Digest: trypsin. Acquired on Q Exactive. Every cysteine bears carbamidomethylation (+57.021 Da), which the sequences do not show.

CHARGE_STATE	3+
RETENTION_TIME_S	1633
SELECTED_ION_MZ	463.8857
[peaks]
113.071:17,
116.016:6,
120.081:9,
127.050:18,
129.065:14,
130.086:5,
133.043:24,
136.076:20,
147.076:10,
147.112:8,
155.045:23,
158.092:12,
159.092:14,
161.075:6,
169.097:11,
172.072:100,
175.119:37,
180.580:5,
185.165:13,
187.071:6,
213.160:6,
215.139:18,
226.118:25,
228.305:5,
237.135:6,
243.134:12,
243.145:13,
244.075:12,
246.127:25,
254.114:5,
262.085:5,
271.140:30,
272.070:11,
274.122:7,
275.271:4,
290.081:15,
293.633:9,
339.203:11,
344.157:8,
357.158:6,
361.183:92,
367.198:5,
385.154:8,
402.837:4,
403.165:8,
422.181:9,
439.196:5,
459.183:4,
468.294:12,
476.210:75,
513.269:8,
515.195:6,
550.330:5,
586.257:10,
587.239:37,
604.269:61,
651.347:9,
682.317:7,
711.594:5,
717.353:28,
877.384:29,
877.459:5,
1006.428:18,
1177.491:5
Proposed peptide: GNVLECLQDGER - 0.99
Modifications: only the fixed ones | Monoisotopic mass: 1388.6354 Da | Mass error: -0.1 ppm | Intensity explained: 73% | Observed mass: 1388.635 Da | Residues whose order the peaks leave open: G1-N2, G10-E11
Matched peaks: b2 (172.072); y3 (361.183); y4 (476.210); y5 (604.269); y5-NH3 (587.239); y1 (175.119); b3 (271.140); y7 (877.384); y6 (717.353); internal CL-CO (246.127); imm(C(cam)) (133.043); b2-NH3 (155.045); internal LE-CO (215.139); y8 (1006.428); internal EC (290.081); internal VL-CO (185.165); a3 (243.145); y1-NH3 (158.092); internal LE (243.134); internal EC-H2O (272.070); y5-H2O (586.257); y5-H2O^2+ (293.633); internal LEC (403.165); y3-NH3 (344.157); b5 (513.269); internal LEC-H2O (385.154); internal CL (274.122); internal GE (187.071); internal VL (213.160); y7^2+ (439.196); b3-NH3 (254.114); internal EC-CO (262.085); b4-NH3 (367.198); y4-NH3 (459.183)